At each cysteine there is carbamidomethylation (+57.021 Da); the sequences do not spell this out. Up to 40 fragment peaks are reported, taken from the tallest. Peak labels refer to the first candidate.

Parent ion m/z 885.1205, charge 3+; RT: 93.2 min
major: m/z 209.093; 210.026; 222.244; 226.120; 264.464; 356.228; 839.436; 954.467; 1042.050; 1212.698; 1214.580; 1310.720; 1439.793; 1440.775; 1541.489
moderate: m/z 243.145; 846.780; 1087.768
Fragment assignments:
- y7, 839.436
- y8 +D, 954.467
- y10 +PY, 1214.580
- b2 +NK, 243.145
- b3 +L, 356.228
- b11, 1310.720
- b12 +E, 1439.793
- b2-NH3, 226.120
Top hit: NKLVRPTLLCDEPYDFNRTSSK (high, 90%)
Modifications: only the fixed ones
Elemental formula: C115H185N33O37S
Calculated mass: 2652.3330 Da
Intensity explained: 48%
Backbone bonds with an ion: 6 of 21
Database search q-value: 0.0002
Measured neutral mass: 2652.340 Da
Stretches of unproven order: N1-K2, V4-D11, P13-Y14, F16-K22

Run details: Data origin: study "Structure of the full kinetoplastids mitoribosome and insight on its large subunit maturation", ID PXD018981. Organisms in this study: Leishmania tarentolae and Trypanosoma cruzi cruzi. Cleaved with trypsin. Spectrometer: Q Exactive.